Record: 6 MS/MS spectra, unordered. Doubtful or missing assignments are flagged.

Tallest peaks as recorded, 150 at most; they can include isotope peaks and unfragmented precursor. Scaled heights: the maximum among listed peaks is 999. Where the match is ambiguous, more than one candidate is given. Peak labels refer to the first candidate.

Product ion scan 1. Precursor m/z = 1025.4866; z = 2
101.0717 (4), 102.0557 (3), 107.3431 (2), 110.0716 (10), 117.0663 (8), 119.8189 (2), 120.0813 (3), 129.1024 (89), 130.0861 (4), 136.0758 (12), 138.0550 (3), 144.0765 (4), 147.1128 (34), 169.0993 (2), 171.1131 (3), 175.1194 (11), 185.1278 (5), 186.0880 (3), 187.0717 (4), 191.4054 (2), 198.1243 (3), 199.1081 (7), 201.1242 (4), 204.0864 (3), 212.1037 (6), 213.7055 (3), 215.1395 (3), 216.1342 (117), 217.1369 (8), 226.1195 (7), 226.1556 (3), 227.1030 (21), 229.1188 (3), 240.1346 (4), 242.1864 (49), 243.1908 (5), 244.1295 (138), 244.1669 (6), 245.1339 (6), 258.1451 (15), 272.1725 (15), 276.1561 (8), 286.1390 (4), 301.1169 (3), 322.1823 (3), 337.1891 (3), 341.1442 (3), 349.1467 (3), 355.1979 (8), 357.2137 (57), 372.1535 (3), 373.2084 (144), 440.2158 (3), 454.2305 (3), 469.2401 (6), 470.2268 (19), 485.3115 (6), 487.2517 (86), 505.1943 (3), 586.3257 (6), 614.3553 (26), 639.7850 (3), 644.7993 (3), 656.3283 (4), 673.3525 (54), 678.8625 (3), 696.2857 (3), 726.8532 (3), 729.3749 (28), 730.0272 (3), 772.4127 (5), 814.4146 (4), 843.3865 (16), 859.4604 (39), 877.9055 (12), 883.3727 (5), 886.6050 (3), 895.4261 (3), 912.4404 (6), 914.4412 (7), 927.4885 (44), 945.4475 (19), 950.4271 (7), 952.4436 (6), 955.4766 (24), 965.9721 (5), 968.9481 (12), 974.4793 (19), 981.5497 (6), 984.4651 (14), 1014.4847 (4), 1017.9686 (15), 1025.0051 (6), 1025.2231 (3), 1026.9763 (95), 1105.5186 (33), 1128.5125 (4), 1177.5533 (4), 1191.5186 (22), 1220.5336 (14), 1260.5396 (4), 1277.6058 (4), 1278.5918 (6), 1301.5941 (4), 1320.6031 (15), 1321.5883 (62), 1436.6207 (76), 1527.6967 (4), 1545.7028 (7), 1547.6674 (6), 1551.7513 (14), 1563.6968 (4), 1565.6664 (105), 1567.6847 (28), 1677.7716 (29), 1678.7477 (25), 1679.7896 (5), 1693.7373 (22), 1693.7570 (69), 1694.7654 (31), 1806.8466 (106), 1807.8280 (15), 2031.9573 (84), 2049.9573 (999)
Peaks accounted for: y1 +K 147.11, y2 +E 276.16, y3 +P 373.21, y4 +N 487.25, y5 +V 586.33, y6 +S 673.35, y7 +V 772.41, y8 +S 859.46, y9 +D 974.48, y10 +M 1105.52, y12 +TD 1321.59, y13 +D 1436.62, y14 +E 1565.67, y15 +K 1693.76, y16 +L 1806.85, b2 +(cam)-SV 244.13, b3 +L 357.21, b4 +K 485.31, b5 +E 614.36, b6 +D 729.37, b8 +TD 945.45, b10 +MD 1191.52, b11^2 +S 639.79, b15 1677.77, y1-H2O 129.10, y1-NH3 130.09, y2-H2O 258.15, y3-H2O 355.20, y4-H2O 469.24, y4-NH3 470.23, y6-NH3 656.33, y14-H2O 1547.67, b2-H2O 226.12, b11-H2O 1260.54, b14-H2O 1545.70, a1 117.07, a2 216.13, p 2049.96, internal-PE-CO 199.11, internal-NP 212.10, internal-PE 227.10, internal-LK 242.19, internal-NPE 341.14, internal-VNPE 440.22, immonium E 102.06, a2 13C 217.14, internal-LK 13C 243.19, b2 13C 245.13, y15 13C 1694.77
Candidate peptides:
1) (cam)-SVLKEDTDMDSVSVNPEK 70%
2) something unlisted 30%

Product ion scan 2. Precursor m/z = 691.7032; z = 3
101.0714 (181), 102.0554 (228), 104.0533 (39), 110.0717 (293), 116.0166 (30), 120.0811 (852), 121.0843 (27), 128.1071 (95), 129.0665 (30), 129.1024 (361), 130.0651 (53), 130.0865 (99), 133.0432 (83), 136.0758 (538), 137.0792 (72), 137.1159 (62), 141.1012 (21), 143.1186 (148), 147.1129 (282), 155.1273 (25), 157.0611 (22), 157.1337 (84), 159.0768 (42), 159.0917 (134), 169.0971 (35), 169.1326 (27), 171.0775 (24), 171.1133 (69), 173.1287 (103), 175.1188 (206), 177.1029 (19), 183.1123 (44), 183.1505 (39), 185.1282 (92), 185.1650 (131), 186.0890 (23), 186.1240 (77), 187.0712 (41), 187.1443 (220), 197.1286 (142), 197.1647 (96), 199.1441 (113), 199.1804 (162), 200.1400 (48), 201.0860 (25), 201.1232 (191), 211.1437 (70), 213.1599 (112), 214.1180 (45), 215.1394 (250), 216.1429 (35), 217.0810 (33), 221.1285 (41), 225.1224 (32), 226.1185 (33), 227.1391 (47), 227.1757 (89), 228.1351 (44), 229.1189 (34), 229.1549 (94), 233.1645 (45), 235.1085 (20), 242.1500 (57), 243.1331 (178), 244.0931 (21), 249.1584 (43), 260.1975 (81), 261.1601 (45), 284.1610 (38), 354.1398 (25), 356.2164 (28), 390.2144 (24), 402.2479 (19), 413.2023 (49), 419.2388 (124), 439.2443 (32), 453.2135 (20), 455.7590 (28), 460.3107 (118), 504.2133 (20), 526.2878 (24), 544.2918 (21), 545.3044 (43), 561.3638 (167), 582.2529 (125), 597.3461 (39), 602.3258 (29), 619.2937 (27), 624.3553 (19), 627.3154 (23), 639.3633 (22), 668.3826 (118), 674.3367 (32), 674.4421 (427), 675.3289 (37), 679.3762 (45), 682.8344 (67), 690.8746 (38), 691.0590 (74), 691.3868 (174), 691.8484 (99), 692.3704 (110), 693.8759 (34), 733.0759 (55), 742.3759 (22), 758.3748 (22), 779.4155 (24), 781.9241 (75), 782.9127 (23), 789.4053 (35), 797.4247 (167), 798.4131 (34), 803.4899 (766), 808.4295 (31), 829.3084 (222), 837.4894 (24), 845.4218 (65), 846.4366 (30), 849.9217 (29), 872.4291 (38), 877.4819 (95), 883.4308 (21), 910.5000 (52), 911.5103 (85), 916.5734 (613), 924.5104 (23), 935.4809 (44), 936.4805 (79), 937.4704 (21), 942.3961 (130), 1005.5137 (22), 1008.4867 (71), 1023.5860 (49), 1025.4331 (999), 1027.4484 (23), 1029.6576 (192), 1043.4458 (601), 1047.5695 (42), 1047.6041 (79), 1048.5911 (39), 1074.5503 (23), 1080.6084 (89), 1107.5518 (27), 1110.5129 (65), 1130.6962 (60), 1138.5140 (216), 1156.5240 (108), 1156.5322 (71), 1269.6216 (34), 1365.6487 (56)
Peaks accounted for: y1 +K 147.11, y2 +L 260.20, y3^2 +L 187.14, y4 +S 460.31, y5 +T 561.36, y6 +I 674.44, y7 +E 803.49, y7^2 402.25, y8 +L 916.57, y9 +L 1029.66, y10 +T 1130.70, b2 +ES 217.08, b3 +H 354.14, b4 +V 453.21, b5 +E 582.25, b7 +SC(cam) 829.31, b8 +L 942.40, b9 +T 1043.45, b10 +L 1156.53, b11 +L 1269.62, y1-H2O 129.10, y1-NH3 130.09, b9-H2O 1025.43, b10-H2O 1138.51, a1 102.06, internal-SL-CO 173.13, internal-SL-H2O 183.11, internal-LT-H2O 197.13, internal-LL-CO 199.18, internal-SL 201.12, internal-LT 215.14, internal-LE-H2O 225.12, internal-LL 227.18, internal-VE 229.12, internal-LE 243.13, internal-LLE 356.22, immonium H 110.07, immonium C(cam) 133.04, internal-LT 13C 216.14
Candidate peptides:
1) ESHVESC(cam)LTLLEITSLLK with an M+1 precursor 99%
Taxon: Gallus gallus

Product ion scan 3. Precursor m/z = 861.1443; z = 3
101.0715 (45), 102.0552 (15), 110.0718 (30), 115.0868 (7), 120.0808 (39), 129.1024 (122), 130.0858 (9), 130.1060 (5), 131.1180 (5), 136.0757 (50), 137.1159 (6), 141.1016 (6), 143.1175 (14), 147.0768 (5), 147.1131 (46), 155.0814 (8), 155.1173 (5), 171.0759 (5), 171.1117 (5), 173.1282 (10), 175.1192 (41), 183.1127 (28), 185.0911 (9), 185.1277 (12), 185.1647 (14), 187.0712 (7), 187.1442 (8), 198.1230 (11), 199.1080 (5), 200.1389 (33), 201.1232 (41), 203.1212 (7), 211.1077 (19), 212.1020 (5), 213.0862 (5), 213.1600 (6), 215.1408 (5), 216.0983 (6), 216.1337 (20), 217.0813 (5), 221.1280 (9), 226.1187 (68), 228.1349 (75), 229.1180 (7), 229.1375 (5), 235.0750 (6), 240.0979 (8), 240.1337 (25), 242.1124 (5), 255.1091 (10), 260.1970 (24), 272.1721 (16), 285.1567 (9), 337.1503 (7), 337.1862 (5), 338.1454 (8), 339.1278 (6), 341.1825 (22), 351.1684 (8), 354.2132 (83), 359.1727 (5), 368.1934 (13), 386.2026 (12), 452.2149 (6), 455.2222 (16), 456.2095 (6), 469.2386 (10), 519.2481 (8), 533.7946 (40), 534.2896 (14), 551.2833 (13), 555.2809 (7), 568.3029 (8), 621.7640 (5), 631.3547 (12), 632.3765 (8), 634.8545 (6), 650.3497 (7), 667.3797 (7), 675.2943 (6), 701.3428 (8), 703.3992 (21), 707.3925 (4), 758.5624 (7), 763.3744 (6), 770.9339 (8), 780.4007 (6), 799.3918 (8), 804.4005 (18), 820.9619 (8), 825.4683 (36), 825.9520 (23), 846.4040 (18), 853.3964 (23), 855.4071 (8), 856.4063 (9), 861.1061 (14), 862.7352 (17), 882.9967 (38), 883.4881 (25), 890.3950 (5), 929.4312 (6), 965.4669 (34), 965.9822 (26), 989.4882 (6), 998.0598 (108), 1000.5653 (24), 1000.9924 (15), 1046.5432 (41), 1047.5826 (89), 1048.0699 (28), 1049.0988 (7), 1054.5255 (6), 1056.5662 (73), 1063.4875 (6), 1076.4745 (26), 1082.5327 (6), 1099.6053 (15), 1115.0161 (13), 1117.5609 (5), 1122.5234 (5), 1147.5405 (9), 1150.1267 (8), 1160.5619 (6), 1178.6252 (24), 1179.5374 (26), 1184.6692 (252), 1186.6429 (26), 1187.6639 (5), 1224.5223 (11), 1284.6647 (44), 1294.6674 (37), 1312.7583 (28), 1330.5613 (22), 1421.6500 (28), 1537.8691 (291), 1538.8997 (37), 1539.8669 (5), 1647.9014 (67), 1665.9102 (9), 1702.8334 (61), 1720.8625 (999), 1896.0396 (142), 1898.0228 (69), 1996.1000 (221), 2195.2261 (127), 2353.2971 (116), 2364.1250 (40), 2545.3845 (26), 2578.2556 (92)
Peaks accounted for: y1 +R 175.12, y6 632.38, y7 +A 703.40, y10 +PTV 1000.57, y12 +PS 1184.67, y13 +K 1312.76, y15 +PQ 1537.87, y16 +Q 1665.91, y17^2 +V 883.00, y18 +M 1896.04, y19^2 +V 998.06, y20^2 +V 1047.58, y21 +T 2195.23, y23 +GT 2353.30, b2 +LN 228.13, b3 +G 285.16, b4 +T 386.20, y16-H2O 1647.90, b2-NH3 211.11, b4-H2O 368.19, b5-H2O 469.24, b6-H2O 568.30, b7-H2O 667.38, b8-NH3 799.39, a2 200.14, internal-PQK 354.21, internal-MVQ 359.17, immonium Q 101.07, b2 13C 229.14
Candidate peptides:
1) LNGTTVVMVQPQKPSPTVAGTVISR with an M+1 precursor 99%
Taxon: Gallus gallus

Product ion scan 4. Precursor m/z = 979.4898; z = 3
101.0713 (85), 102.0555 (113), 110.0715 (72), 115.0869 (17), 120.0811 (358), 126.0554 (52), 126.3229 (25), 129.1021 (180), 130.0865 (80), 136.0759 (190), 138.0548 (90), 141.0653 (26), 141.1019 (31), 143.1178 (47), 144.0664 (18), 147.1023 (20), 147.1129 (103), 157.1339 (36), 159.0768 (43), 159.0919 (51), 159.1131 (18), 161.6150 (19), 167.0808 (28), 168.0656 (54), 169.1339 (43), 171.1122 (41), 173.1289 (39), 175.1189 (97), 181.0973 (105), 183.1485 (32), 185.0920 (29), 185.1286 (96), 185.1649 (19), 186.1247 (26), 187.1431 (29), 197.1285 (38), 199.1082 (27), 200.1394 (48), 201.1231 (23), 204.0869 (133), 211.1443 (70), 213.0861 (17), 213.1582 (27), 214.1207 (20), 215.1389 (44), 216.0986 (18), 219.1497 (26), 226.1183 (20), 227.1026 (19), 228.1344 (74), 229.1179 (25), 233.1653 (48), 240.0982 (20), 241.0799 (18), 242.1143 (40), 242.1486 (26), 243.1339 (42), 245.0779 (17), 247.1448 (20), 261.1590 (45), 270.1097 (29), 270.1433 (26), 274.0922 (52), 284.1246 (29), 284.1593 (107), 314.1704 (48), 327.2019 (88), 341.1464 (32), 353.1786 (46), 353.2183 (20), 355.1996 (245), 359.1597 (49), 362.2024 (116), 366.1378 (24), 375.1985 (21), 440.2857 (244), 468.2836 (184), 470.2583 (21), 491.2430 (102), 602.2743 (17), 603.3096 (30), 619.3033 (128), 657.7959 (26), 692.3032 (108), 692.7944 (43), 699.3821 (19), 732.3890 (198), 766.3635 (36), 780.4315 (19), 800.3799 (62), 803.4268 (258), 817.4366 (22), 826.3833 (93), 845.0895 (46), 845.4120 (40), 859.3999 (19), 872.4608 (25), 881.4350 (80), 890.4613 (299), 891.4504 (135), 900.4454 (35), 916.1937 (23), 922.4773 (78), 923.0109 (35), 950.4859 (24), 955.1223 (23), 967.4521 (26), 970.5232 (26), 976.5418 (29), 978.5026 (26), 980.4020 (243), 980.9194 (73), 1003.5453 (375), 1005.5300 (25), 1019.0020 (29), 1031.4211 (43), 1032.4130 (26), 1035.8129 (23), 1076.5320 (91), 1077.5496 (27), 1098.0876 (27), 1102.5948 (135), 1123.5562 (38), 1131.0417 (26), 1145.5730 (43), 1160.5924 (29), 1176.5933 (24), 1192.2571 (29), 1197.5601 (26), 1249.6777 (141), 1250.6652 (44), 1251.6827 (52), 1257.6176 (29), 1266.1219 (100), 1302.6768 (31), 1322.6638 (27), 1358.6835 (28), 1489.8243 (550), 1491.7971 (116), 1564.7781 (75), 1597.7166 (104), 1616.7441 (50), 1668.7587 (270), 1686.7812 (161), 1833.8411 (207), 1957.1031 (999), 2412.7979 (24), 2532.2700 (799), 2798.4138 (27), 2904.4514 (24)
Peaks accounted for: y1 +K 147.11, y3 +SQ 362.20, y4 +E 491.24, y5 +Q 619.30, y6 +L 732.39, y7 +A 803.43, y8 +S 890.46, y9 +L 1003.55, y10 +V 1102.59, y11 +F 1249.68, b10 1031.42, b13^2 +PSV 657.80, b17 1686.78, b18 +F 1833.84, y1-H2O 129.10, y1-NH3 130.09, y5-NH3 602.27, b14-H2O^2 692.30, b16-H2O 1597.72, b17-H2O 1668.76, a1 102.06, internal-VGG 214.12, internal-PSV 284.16, immonium Q 101.07, immonium H 110.07, immonium F 120.08, immonium Y 136.08
Candidate peptides:
1) EMVGGYHGAEPSVSLTAFVLSALQESQK with an M+1 precursor 90%

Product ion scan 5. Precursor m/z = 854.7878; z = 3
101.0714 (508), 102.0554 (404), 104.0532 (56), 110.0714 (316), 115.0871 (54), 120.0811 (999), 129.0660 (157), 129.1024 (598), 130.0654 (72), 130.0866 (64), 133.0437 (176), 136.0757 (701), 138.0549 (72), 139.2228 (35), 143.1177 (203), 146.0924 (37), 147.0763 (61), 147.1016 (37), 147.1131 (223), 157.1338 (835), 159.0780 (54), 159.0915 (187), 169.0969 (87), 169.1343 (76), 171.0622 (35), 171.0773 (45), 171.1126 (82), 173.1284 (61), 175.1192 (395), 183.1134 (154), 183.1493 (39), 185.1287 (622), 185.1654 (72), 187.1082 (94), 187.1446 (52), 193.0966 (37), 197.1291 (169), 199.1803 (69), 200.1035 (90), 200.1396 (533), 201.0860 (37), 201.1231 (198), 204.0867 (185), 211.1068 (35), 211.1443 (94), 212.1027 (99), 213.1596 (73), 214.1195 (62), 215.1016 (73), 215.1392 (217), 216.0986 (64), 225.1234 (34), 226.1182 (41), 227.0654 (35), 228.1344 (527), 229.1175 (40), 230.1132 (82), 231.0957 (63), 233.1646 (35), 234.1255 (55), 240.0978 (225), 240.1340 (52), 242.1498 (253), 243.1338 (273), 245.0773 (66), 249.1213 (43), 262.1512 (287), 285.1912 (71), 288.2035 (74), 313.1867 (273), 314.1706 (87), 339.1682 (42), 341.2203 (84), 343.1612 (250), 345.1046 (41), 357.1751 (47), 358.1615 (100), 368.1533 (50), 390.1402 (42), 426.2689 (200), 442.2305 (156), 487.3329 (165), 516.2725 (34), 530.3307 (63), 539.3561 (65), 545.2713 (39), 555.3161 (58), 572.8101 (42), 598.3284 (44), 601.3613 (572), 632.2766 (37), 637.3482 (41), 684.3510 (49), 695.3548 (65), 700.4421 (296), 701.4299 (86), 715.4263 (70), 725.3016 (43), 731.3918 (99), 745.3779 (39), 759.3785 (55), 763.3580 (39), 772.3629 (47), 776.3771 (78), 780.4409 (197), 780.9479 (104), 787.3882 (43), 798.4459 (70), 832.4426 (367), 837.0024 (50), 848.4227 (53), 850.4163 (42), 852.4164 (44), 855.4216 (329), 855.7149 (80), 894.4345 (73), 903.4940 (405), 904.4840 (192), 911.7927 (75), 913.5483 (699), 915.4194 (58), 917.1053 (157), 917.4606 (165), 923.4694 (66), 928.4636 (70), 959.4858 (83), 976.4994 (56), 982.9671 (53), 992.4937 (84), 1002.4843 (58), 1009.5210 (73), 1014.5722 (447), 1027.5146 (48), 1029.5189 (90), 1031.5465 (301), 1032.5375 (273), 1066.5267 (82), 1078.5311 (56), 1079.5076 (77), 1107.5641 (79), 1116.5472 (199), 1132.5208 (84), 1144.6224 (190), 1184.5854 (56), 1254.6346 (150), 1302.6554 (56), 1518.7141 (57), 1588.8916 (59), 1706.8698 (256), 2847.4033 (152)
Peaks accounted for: y1 +R 175.12, y2 +L 288.20, y4 +EI 530.33, y5 +A 601.36, y6 +V 700.44, y9 +GGV 913.55, b2 +IG 171.11, b3 +A 242.15, b4 +A 313.19, b5 +I 426.27, b6 +L 539.36, a2 143.12, a4 285.19, internal-GAA 200.10, internal-GGV 214.12, internal-TGG 216.10, internal-AEI 314.17, immonium Q 101.07, immonium E 102.06, immonium C(cam) 133.04, immonium Y 136.08
Candidate peptides:
1) IGAAILEELGYQC(cam)QTGGVVAEILR with an M+2 precursor 90%

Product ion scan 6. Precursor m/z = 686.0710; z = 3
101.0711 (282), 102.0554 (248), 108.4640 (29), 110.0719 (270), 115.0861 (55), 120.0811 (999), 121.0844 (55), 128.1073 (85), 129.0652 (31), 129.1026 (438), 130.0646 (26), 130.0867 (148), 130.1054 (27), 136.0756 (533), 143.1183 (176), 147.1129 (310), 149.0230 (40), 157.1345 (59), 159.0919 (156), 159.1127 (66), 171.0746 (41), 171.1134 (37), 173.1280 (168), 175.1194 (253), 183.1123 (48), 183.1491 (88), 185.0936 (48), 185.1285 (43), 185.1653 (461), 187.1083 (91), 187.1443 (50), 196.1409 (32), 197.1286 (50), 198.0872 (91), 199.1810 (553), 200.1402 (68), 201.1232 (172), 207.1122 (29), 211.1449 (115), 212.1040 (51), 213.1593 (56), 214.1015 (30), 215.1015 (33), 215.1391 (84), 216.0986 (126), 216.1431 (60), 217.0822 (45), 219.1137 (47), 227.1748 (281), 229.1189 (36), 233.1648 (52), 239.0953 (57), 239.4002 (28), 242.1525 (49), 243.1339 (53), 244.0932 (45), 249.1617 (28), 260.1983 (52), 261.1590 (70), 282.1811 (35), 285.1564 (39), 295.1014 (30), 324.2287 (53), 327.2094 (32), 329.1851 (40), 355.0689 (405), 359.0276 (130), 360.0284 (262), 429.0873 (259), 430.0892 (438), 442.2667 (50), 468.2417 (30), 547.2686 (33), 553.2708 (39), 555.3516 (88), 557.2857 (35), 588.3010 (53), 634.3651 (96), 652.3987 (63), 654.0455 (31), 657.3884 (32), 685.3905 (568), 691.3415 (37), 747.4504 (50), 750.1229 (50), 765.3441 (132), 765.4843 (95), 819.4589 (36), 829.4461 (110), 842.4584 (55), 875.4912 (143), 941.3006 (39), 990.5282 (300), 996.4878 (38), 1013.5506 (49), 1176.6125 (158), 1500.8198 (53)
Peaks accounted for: y1 +K 147.11, y2 +L 260.20, y5 +QM(ox)V 634.37, y6 +L 747.45, y7 +Q 875.49, y8 +D 990.53, y10 +SV 1176.61, b2 +LL 227.17, b5 +GSA 442.27, b6 +L 555.35, b7 +P 652.40, b8 +L 765.48, y1-H2O 129.10, y1-NH3 130.09, a2 199.18, internal-GSA-H2O 198.09, internal-GSA 216.10, internal-ALP 282.18, internal-LPL 324.23, immonium Q 101.07, y1-H2O 13C 130.11
Candidate peptides:
1) LLGSALPLLSVDQLQM(ox)VLK with an M+2 precursor 99%
Taxon: Gallus gallus

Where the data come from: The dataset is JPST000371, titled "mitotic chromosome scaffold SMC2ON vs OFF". Species: Gallus gallus. The study compares the protein composition of mitotic chromosome scaffolds from chicken cells with the condensin subunit SMC2 switched on or off. It uses SILAC labelling so that both conditions are mixed and quantified within the same runs. The protein sample was treated with trypsin for digestion. Run on LTQ Orbitrap Velos.